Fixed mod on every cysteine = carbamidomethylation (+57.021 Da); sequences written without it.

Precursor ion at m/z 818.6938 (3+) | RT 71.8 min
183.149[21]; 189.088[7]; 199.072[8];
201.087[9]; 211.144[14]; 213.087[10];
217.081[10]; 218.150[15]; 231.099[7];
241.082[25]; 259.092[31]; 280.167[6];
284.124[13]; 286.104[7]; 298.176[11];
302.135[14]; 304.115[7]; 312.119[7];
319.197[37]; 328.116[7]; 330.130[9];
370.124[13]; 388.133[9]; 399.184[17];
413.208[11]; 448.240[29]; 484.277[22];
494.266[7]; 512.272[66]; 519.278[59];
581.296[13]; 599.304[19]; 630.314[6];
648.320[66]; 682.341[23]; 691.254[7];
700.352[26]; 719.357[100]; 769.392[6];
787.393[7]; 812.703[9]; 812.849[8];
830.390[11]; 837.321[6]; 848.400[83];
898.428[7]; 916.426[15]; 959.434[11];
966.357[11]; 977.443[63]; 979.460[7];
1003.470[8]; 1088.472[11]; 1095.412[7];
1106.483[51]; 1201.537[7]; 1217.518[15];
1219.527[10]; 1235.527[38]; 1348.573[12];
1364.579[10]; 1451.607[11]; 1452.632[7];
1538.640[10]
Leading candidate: VSDPISTSESSEEEEEAEAETAK, probability 99%
Modifications: none
Chemical formula: C98H156N24O49
Calculated monoisotopic mass: 2453.0453 Da
Precursor error: +5.8 ppm
Organism: Homo sapiens
Observed mass: 2453.060 Da
Stretches of unproven order: V1-D3, S8-E9, A22-K23
Marked peaks: [(183.149, "int PI-CO"), (189.088, "int ST"), (199.072, "int SE-H2O"), (201.087, "int EA"), (211.144, "int PI"), (213.087, "int DP"), (217.081, "int SE"), (218.150, "y2"), (231.099, "int ET"), (241.082, "int EE-H2O"), (259.092, "int EE"), (280.167, "int PIS-H2O"), (284.124, "b3-H2O"), (286.104, "int SES-H2O"), (298.176, "int PIS"), (302.135, "b3"), (304.115, "int SES"), (312.119, "int EEA-H2O"), (319.197, "y3"), (330.130, "int EEA"), (370.124, "int EEE-H2O"), (388.133, "int EEE"), (399.184, "b4"), (448.240, "y4"), (484.277, "a5"), (494.266, "b5-H2O"), (512.272, "b5"), (519.278, "y5"), (581.296, "b6-H2O"), (599.304, "b6"), (630.314, "y6-H2O"), (648.320, "y6"), (682.341, "b7-H2O"), (700.352, "b7"), (719.357, "y7"), (830.390, "y8-H2O"), (848.400, "y8"), (916.426, "b9"), (959.434, "y9-H2O"), (977.443, "y9"), (1088.472, "y10-H2O"), (1106.483, "y10"), (1217.518, "y11-H2O"), (1219.527, "b12"), (1235.527, "y11"), (1348.573, "b13"), (1364.579, "y12"), (1451.607, "y13"), (1538.640, "y14")]

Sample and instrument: The sample material stems from Homo sapiens. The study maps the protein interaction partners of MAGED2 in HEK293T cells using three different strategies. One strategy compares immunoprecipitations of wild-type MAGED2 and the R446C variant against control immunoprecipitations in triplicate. Sample conditions: strain: HEK293T; material: cells. Protease: trypsin. Fragmentation method: HCD.